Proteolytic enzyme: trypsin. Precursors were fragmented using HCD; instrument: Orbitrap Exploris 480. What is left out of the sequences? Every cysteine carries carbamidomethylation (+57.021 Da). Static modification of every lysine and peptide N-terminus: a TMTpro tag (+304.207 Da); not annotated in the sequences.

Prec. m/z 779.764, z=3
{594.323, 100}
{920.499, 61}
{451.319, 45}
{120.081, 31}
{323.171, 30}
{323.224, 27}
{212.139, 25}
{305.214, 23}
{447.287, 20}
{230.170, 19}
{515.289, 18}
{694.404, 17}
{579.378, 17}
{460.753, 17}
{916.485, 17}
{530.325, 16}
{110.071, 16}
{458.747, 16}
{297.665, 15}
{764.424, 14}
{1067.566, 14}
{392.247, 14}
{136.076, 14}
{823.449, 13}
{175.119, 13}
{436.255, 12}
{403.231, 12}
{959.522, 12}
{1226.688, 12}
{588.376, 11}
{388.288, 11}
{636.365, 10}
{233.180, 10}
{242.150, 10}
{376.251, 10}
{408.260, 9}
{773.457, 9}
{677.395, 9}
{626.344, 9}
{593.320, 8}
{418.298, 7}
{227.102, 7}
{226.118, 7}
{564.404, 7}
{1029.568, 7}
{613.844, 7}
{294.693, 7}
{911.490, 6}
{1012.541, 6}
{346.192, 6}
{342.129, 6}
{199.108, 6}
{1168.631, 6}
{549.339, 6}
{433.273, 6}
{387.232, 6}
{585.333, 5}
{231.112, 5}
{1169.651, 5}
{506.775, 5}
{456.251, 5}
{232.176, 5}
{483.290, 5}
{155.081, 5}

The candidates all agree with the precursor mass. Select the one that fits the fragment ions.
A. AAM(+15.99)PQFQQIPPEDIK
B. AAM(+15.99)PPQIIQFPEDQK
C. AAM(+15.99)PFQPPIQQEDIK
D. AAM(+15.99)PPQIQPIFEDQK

B, that is, AAM(+15.99)PPQIIQFPEDQK. Tally of matched b and y ions: 5 for A, 12 for B, 5 for C and 9 for D.

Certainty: 99%
Fragment ions:
594.32  b3
920.50  y5
451.32  y1
120.08  F immonium
323.17  internal PPQ
305.21  intact tag
447.29  b2
694.40  y3
579.38  y2
460.75  y5++
916.49  b6
530.33  b3-CH4SO
1067.57  y6
823.45  y4
436.26  internal PPQI
242.15  internal QI
376.25  b1
677.40  internal PPQIIQ
227.10  internal PE
226.12  internal PQ
1029.57  b7
1012.54  b7-NH3
342.13  internal PED
199.11  internal PE-CO
549.34  internal PPQII
483.29  internal QIIQ